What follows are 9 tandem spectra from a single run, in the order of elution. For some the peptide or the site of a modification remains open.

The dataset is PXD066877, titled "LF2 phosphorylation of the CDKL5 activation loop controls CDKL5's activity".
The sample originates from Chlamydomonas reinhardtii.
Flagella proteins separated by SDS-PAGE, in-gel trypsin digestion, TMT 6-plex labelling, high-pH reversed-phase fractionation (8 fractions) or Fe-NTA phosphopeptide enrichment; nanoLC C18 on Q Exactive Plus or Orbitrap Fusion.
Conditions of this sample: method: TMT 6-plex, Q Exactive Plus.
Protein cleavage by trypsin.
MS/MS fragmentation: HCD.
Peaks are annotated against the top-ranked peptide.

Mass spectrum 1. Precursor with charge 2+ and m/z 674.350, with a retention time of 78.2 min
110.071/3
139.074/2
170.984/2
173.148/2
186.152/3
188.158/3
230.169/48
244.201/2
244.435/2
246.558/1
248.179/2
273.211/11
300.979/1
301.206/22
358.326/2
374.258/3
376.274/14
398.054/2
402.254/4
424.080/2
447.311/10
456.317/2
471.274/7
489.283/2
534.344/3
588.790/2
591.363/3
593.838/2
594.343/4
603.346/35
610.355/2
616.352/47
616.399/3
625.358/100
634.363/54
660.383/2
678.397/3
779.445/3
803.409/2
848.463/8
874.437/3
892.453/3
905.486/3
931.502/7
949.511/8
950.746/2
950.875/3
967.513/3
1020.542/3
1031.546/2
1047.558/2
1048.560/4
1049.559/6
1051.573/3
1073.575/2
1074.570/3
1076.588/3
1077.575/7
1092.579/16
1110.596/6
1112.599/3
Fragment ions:
376.27	y1 +K[TMT6plex]
447.31	y2 +A
534.34	y3 +S
591.36	y4 +G
678.40	y5 +S
779.45	y6 +T
301.21	b1 +[TMT6plex]-A
402.25	b2 +T
660.38	y5-H2O
848.46	y7-H3PO4
949.51	y8-H3PO4
471.27	b3-H3PO4
803.41	b7-H3PO4
874.44	b8-H3PO4
273.21	a1
374.26	a2
625.36	parent-H3PO4++
230.17	intact tag
Peptide call: [TMT6plex]-ATS[Phospho]TSGSAK[TMT6plex]
Estimated confidence: moderate, 70%
Alternative assignments: [TMT6plex]-ATST[Phospho]SGSAK[TMT6plex] - very low, 25%
The fragments leave the site open.
Measured neutral mass: 1346.685 Da

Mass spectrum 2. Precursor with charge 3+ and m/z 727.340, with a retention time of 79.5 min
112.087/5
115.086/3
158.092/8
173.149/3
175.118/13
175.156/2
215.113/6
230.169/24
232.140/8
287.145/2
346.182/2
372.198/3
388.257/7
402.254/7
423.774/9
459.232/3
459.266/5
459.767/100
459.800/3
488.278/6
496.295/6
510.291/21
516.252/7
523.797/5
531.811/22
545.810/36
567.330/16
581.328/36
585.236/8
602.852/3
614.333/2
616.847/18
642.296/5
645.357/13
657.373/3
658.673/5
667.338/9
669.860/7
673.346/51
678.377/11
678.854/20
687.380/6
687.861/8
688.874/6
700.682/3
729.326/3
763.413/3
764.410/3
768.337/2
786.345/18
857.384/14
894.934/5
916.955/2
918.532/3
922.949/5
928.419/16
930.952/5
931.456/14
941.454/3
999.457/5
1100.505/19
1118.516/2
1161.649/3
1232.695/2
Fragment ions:
175.12	y1 +R
232.14	y2 +G
402.25	b3++ +[TMT6plex]-SK[TMT6plex]E
918.53	b4 +D
459.77	b4++
510.29	b5++ +T
545.81	b6++ +A
1161.65	b7 +A
581.33	b7++
1232.70	b8 +A
616.85	b8++
645.36	b9++ +G
688.87	b10++ +S
158.09	y1-NH3
215.11	y2-NH3
372.20	y4-CH4SO
459.23	y5-CH4SO
516.25	y6-CH4SO
112.09	imm. R-NH3
230.17	intact tag
Peptide call: [TMT6plex]-SK[TMT6plex]EDTAAAGSGS[Phospho]GSGM[Oxidation]GR
Estimated confidence: low, 45%
Alternative assignments: [TMT6plex]-SK[TMT6plex]EDTAAAGSGSGS[Phospho]GM[Oxidation]GR - low, 45%
The fragments leave the site open.
Measured neutral mass: 2178.998 Da

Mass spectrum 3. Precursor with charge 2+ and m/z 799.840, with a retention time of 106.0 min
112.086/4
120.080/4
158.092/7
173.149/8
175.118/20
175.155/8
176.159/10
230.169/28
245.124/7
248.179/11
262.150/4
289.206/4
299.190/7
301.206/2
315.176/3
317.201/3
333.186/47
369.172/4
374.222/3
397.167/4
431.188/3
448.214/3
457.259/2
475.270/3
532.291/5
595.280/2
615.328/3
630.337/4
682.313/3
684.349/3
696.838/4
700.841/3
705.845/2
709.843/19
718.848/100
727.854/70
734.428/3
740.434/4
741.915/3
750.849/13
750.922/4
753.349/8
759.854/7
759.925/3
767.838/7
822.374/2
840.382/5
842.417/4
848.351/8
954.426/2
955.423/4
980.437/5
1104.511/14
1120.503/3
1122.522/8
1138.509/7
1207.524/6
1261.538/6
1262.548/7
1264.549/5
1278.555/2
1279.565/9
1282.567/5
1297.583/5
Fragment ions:
175.12	y1 +R
262.15	y2 +S
333.19	y3 +A
448.21	y4 +D
595.28	y5 +F
682.31	y6 +S
753.35	y7 +A
317.20	b1 +[TMT6plex]-S
374.22	b2 +G
475.27	b3 +T
532.29	b4 +G
158.09	y1-NH3
245.12	y2-NH3
315.18	y3-H2O
431.19	y4-NH3
822.37	y8-H3PO4
457.26	b3-H2O
615.33	b5-CH4SO
289.21	a1
750.85	parent-H3PO4++
767.84	parent-CH4SO++
112.09	imm. R-NH3
120.08	imm. F
230.17	intact tag
Peptide call: [TMT6plex]-SGTGM[Oxidation]S[Phospho]ASFDASR
Estimated confidence: high, 95%
PTMs: a TMT 6/10/11-plex tag on the N-terminus, oxidation on M5 and phosphorylation on S6 | Measured neutral mass: 1597.665 Da

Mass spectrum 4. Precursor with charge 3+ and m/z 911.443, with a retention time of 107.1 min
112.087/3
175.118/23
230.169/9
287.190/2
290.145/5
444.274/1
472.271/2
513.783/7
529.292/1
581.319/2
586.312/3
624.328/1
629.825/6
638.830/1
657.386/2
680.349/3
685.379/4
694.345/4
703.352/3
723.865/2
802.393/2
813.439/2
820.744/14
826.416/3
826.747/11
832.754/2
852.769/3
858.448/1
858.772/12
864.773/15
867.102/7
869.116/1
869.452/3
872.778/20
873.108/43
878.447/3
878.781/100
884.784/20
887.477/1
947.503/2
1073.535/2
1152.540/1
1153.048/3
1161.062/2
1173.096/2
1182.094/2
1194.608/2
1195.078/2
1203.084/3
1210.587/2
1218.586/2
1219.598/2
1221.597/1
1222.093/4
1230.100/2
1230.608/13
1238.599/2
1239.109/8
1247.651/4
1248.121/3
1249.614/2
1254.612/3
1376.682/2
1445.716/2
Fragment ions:
175.12	y1 +R
290.15	y2 +D
947.50	y7
1247.65	y11
624.33	y11++
1376.68	y12 +E
287.19	b1 +[TMT6plex]-G
472.27	b4 +GGA
529.29	b5 +G
586.31	b6 +G
685.38	b7 +V
813.44	b8 +Q
513.78	b10++ +GR
1222.09	b22++
1445.72	y13-H3PO4
629.83	b12-H3PO4++
694.35	b13-H3PO4++
1173.10	b22-H3PO4++
444.27	a4
657.39	a7
878.78	parent-H3PO4+++
112.09	imm. R-NH3
230.17	intact tag
Peptide call: [TMT6plex]-GGGAGGVQGRYS[Phospho]ESGGVGGGK[TMT6plex]EDR
Estimated confidence: very high, 99%
PTMs: a TMT 6/10/11-plex tag on the N-terminus, phosphorylation on S12 and a TMT 6/10/11-plex tag on K21 | Measured neutral mass: 2731.307 Da

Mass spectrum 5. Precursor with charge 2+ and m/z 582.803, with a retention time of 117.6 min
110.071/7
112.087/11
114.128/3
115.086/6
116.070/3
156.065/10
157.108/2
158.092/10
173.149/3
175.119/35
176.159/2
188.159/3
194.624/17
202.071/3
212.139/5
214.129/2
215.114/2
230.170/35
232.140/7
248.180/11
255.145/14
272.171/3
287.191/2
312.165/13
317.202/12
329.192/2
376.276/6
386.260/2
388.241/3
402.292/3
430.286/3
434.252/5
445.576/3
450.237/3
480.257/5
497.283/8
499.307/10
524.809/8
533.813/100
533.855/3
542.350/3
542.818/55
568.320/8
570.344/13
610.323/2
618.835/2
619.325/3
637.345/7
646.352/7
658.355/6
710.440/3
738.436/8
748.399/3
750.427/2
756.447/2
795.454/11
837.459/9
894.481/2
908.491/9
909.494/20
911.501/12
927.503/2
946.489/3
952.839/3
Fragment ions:
175.12	y1 +R
272.17	y2 +P
329.19	y3 +G
497.28	y5 +PA
568.32	y6 +A
317.20	b1 +[TMT6plex]-S
430.29	b2 +I
157.11	y1-H2O
158.09	y1-NH3
255.15	y2-NH3
312.17	y3-NH3
480.26	y5-NH3
637.35	y7-H3PO4
750.43	y8-H3PO4
499.31	b3-H3PO4
570.34	b4-H3PO4
738.44	b6-H3PO4
795.45	b7-H3PO4
402.29	a2
533.81	parent-H3PO4++
112.09	imm. R-NH3
230.17	intact tag
Peptide call: [TMT6plex]-SIS[Phospho]APAGPR
Estimated confidence: very high, 99%
PTMs: a TMT 6/10/11-plex tag on the N-terminus and phosphorylation on S3 | Measured neutral mass: 1163.591 Da

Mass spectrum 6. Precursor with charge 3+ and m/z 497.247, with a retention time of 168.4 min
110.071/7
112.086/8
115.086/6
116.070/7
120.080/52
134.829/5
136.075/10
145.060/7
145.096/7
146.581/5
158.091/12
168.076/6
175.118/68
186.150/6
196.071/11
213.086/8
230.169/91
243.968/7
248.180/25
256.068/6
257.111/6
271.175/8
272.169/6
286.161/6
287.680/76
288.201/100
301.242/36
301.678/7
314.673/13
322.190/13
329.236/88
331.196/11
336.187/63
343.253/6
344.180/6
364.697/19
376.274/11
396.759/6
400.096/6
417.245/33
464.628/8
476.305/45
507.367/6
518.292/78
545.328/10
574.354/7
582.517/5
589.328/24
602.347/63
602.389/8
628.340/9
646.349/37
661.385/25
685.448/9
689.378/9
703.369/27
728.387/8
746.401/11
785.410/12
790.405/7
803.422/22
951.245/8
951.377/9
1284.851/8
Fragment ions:
175.12	y1 +R
288.20	y2 +L
417.25	y3 +E
518.29	y4 +T
589.33	y5 +A
646.35	y6 +G
703.37	y7 +G
790.41	y8 +S
329.24	b1 +[TMT6plex]-V
476.31	b2 +F
158.09	y1-NH3
271.18	y2-NH3
286.16	y5-H2O++
628.34	y6-H2O
314.67	y6-H2O++
545.33	b3-H3PO4
602.35	b4-H3PO4
689.38	b5-H3PO4
746.40	b6-H3PO4
803.42	b7-H3PO4
301.24	a1
145.06	internal GS
344.18	internal TEL
112.09	imm. R-NH3
120.08	imm. F
230.17	intact tag
Peptide call: [TMT6plex]-VFS[Phospho]GSGGATELR
Estimated confidence: very high, 98%
PTMs: a TMT 6/10/11-plex tag on the N-terminus and phosphorylation on S3 | Measured neutral mass: 1488.719 Da

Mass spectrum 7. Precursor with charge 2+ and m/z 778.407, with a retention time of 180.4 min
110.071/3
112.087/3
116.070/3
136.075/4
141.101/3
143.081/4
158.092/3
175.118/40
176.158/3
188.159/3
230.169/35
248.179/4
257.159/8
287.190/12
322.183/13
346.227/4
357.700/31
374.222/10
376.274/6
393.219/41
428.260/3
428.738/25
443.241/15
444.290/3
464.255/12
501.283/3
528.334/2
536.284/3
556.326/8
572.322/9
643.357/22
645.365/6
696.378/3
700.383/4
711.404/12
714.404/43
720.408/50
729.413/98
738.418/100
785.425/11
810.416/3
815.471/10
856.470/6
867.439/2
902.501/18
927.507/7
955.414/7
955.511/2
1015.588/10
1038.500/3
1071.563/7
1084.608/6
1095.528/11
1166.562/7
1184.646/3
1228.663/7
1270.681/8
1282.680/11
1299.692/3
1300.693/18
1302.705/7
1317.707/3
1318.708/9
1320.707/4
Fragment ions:
175.12	y1 +R
444.29	y4 +GLV
645.37	y7 +GGS
815.47	y9 +GL
902.50	y10 +S
1015.59	y11 +L
287.19	b1 +[TMT6plex]-G
374.22	b2 +S
158.09	y1-NH3
257.16	y2-NH3
1084.61	y12-H3PO4
443.24	b3-H3PO4
556.33	b4-H3PO4
643.36	b5-H3PO4
700.38	b6-H3PO4
927.51	b9-H3PO4
1071.56	b11-H3PO4
1184.65	b12-H3PO4
346.23	a2
729.41	parent-H3PO4++
112.09	imm. R-NH3
230.17	intact tag
Peptide call: [TMT6plex]-GSS[Phospho]LSGLGGSGLVR
Estimated confidence: very high, 99%
PTMs: a TMT 6/10/11-plex tag on the N-terminus and phosphorylation on S3 | Measured neutral mass: 1554.799 Da

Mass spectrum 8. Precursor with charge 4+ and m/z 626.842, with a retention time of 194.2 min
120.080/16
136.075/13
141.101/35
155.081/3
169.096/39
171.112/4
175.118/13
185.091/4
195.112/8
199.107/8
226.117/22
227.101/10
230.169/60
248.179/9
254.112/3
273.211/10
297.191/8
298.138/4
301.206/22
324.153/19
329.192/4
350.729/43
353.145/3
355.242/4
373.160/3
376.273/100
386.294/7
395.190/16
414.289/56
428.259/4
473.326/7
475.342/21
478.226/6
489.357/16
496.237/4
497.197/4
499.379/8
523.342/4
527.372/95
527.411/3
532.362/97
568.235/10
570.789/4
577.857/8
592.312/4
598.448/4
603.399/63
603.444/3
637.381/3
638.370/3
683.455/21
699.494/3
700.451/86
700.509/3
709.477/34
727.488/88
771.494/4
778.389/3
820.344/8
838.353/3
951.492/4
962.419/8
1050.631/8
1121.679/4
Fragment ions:
376.27	y1 +K[TMT6plex]
475.34	y2 +V
532.36	y3 +G
603.40	y4 +A
700.45	y5 +P
350.73	y5++
771.49	y6 +A
301.21	b1 +[TMT6plex]-A
414.29	b2 +L
527.37	b3 +L
727.49	b5 +VT
1050.63	b8 +PPE
1121.68	b9 +A
709.48	b5-H2O
273.21	a1
386.29	a2
499.38	a3
699.49	a5
141.10	internal AP-CO
169.10	internal AP
171.11	internal TP-CO
195.11	internal PP
199.11	internal TP
226.12	internal PAG
227.10	internal PE
298.14	internal PEA
324.15	internal PPE
395.19	internal PPEA
496.24	internal PPEAT
230.17	intact tag
Peptide call: [TMT6plex]-ALLVTPPEATS[Phospho]ESGAAPAGVK[TMT6plex]
Estimated confidence: very low, 35%
Alternative assignments: [TMT6plex]-ALLVTPPEATSES[Phospho]GAAPAGVK[TMT6plex] - very low, 35%; [TMT6plex]-ALLVTPPEAT[Phospho]SESGAAPAGVK[TMT6plex] - very low, 30%
The fragments leave the site open.
Measured neutral mass: 2503.339 Da

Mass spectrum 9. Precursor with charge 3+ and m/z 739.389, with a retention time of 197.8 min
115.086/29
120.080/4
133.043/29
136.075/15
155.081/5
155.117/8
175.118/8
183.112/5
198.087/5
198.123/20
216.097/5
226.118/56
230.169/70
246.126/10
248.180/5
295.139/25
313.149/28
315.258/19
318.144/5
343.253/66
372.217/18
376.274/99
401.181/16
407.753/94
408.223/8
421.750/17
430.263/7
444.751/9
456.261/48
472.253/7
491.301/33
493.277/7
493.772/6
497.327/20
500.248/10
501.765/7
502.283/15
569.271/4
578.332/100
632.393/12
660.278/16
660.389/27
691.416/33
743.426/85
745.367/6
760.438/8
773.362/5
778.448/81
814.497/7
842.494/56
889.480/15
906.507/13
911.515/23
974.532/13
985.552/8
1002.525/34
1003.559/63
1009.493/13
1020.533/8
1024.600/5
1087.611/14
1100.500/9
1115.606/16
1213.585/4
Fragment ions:
376.27	y1 +K[TMT6plex]
491.30	y2 +D
578.33	y3 +S
691.42	y4 +L
778.45	y5 +S
906.51	y6 +Q
1003.56	y7 +P
502.28	y7++
343.25	b1 +[TMT6plex]-L
497.33	b3 +PG
660.39	b4 +Y
1100.50	b7 +T[Phospho]VC[Carbamidomethyl]
1213.59	b8 +L
760.44	y5-H2O
889.48	y6-NH3
444.75	y6-H2O++
985.55	y7-H2O
493.28	y7-H2O++
493.77	y7-NH3++
743.43	b5-H3PO4
842.49	b6-H3PO4
1002.53	b7-H3PO4
1115.61	b8-H3PO4
315.26	a1
632.39	a4
155.08	internal PG
198.09	internal QS-H2O
198.12	internal PQ-CO
216.10	internal QS
226.12	internal PQ
295.14	internal PQS-H2O
313.15	internal PQS
318.14	internal PGY
133.04	imm. C(cam)
136.08	imm. Y
230.17	intact tag
Peptide call: [TMT6plex]-LPGYT[Phospho]VC[Carbamidomethyl]LPQSLSDK[TMT6plex]
Estimated confidence: very high, 99%
PTMs: a TMT 6/10/11-plex tag on the N-terminus, phosphorylation on T5, carbamidomethylation on C7 and a TMT 6/10/11-plex tag on K15 | Measured neutral mass: 2215.145 Da